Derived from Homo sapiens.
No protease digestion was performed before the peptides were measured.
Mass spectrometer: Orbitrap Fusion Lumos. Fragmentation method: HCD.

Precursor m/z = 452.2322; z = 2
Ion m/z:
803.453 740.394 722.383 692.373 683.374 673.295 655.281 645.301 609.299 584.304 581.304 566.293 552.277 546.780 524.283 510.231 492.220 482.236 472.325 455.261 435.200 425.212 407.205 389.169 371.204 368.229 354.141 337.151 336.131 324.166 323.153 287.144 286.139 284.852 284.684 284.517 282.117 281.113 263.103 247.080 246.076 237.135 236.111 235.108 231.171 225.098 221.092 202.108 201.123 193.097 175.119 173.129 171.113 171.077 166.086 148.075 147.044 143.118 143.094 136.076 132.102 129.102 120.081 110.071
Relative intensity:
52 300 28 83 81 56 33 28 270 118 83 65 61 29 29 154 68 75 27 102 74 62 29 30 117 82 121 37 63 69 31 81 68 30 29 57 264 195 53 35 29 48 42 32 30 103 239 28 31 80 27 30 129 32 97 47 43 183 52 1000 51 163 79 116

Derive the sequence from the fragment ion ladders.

Precursor m/z 452.2322, charge 2+, neutral mass 902.450 Da.

From a start of water plus a proton (19.018), the y ions read from the C-terminal end:
y1 132.102: +113.084 = L/I
y2 231.171: +99.069 = V
y3 368.229: +137.058 = H
y4 455.261: +87.032 = S
y5 584.304: +129.043 = E
y6 683.374: +99.070 = V
y7 740.394: +57.020 = G
What remains between the final y ion and the whole peptide (MH+)? 163.06 = Y

b series, N-terminal end first, starting from the mass of a proton (1.007):
b2 221.092: +220.085 = a mass that would fit G + Y
b ion 673.295: +452.203 = a gap, left open
Last b ion to whole peptide (MH+, less water): 212.15 = a mass that would fit L/I + V

YGVESHVL matches; calculated mass 902.450 Da. The masses do not tell L from I, so that choice is not read from the ladders.

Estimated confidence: 99%
Peak annotations: 132.102: y1 +L, 231.171: y2 +V, 368.229: y3 +H, 455.261: y4 +S, 584.304: y5 +E, 683.374: y6 +V, 740.394: y7 +G, 221.092: b2 +YG, 673.295: b6, 337.151: b6^2, 566.293: y5-18, 722.383: y7-18, 655.281: b6-18, 193.097: a2, 645.301: a6, 225.098: int SH, 237.135: int HV, 286.139: int GVE, 324.166: int SHV, 336.131: int ESH-18, 354.141: int ESH, 110.071: imm H, 136.076: imm Y